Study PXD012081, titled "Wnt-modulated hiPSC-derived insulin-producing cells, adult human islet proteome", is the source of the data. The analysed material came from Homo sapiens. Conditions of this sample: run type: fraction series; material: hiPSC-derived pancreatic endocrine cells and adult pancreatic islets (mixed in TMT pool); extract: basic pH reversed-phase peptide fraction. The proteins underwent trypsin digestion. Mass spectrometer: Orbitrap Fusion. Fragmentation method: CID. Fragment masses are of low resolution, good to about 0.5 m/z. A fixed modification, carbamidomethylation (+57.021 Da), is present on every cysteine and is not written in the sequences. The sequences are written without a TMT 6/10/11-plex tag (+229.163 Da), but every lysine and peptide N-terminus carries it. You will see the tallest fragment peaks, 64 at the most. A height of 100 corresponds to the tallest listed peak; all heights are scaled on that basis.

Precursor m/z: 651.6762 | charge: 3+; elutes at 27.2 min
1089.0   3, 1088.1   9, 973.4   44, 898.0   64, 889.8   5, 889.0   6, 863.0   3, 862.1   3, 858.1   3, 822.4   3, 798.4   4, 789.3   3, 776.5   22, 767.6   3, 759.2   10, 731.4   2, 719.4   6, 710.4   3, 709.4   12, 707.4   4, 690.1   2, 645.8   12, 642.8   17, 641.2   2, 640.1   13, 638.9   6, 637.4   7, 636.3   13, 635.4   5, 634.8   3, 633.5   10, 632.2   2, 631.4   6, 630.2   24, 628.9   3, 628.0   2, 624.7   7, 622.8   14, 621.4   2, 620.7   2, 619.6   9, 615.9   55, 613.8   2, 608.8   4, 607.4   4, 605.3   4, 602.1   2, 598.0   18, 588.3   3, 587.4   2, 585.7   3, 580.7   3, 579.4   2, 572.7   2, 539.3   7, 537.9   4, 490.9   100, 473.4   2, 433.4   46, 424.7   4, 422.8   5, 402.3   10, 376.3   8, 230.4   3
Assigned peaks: 376.3: y1+, 539.3: y2+, 709.4: y4+, 433.4: y5++, 490.9: y6++, 598.0: y8++, 719.4: y10++, 776.5: y11++, 402.3: b2+, 630.2: b4+, 759.2: b5+, 973.4: b7+, 622.8: b9++, 635.4: y3-NH3+, 645.8: prec-H2O+++, 710.4: y4+ isotope
Leading candidate: GDNNEVDDRGLYK 99%
Mass error: +3.2 ppm
Explained intensity: 51%
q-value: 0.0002
Protein match: Signal peptidase complex catalytic subunit SEC11C (SEC11C, Q9BY50)
Order taken from the database: G1-D2, V6-D7, G10-L11